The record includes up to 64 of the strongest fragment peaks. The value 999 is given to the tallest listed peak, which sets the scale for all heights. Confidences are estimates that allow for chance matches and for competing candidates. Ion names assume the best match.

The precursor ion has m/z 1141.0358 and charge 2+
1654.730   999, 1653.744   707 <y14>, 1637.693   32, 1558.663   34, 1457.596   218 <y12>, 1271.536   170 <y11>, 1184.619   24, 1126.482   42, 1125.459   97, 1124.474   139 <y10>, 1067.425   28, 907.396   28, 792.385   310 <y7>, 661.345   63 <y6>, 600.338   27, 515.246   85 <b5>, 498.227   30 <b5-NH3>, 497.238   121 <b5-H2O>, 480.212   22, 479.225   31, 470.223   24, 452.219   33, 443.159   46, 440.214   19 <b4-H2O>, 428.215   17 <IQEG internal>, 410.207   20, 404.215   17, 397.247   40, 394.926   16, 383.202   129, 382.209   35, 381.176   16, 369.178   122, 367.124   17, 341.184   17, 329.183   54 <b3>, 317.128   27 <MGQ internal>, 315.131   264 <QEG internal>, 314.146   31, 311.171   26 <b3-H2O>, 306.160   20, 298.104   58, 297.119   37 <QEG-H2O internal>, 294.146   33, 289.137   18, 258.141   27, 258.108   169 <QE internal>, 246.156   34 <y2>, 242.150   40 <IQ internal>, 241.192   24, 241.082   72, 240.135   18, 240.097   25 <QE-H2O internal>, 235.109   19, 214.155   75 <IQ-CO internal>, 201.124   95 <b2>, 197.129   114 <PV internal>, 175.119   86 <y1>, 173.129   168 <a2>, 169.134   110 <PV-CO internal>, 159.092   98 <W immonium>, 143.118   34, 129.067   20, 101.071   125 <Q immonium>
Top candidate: SIQEGIPVWFGC(cam)DMGQMVAR
Confidence: 0.99
Modifications: carbamidomethylation on C12 | Molecular formula: C99H153N27O29S3 | Mass error: +3.5 ppm | Matched intensity: 60% | Bond coverage: 11 of 19 | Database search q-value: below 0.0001 | Measured neutral mass: 2280.057 Da

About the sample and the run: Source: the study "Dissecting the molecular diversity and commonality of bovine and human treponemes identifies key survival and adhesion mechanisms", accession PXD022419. The digest was prepared with trypsin. Mass spectrometer used: Q Exactive.